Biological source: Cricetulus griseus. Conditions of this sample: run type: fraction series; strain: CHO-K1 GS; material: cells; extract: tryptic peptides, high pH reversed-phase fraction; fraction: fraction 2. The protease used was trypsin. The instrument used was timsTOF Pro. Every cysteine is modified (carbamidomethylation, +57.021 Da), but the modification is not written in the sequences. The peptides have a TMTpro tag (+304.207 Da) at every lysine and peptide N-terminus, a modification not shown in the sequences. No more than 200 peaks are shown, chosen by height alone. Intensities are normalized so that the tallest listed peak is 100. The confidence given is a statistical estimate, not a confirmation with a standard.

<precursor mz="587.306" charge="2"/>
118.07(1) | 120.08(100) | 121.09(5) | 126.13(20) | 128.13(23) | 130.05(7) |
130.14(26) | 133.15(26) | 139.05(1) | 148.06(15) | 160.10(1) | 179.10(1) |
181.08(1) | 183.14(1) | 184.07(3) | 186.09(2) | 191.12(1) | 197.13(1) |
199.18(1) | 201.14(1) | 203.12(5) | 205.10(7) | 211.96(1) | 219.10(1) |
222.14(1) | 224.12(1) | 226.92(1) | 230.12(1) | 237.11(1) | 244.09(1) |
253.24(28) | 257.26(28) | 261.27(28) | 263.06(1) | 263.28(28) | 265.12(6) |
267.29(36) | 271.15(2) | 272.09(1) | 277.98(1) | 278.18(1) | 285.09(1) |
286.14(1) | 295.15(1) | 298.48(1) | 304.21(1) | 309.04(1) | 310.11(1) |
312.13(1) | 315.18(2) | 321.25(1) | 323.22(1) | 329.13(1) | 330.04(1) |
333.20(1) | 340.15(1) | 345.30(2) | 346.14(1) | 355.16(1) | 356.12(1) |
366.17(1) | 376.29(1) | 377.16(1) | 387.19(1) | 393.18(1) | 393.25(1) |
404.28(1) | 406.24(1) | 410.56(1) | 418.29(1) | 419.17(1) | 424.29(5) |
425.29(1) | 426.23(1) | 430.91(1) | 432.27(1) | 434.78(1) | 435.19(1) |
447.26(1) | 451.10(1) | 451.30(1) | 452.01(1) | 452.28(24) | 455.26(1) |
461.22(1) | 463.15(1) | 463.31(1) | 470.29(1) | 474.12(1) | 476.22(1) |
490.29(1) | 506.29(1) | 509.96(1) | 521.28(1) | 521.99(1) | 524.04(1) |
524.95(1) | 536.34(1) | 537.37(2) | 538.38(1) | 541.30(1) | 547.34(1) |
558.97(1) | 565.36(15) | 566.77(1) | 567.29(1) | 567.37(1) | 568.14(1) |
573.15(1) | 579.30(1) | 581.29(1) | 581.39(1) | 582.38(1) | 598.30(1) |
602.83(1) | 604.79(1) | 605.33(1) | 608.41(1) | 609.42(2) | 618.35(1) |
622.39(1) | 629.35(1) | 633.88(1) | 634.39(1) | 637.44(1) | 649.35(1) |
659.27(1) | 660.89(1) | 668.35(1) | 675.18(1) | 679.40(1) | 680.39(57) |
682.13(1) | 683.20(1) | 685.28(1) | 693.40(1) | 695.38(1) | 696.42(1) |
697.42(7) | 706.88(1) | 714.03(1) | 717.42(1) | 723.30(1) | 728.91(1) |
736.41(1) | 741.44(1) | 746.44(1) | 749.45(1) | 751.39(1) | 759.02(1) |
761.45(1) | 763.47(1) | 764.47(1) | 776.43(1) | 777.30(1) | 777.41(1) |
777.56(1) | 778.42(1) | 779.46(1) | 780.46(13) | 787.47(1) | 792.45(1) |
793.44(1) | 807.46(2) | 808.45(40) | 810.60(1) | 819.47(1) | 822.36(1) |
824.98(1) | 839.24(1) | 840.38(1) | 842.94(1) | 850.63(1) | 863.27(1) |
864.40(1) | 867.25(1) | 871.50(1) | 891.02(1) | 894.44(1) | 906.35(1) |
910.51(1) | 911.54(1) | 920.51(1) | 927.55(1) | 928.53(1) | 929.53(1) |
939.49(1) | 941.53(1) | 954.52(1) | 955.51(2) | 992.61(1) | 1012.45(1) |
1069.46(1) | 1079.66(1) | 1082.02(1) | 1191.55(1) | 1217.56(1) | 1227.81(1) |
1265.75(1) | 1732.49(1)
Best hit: FLDQFAE [0.99]
Mods: only the fixed ones | Formula: C49[13C]7H81N9[15N]2O16 | Calculated mass: 1172.6038 Da | Bonds covered: 6 of 6 | Precursor neutral mass: 1172.597 Da
Marked peaks: imm. F 120.08, imm. F iso1 121.09, reporter 126.13, reporter 128.13, reporter 130.14, reporter 133.15, y1 148.06, y2 219.10, int(DQ) 244.09, y3 366.17, a1 424.29, b1 452.28, y4-H2O 476.22, a2 537.37, a2 iso1 538.38, b2 565.36, b3 680.39, a4 780.46, b4 808.45, b5 955.51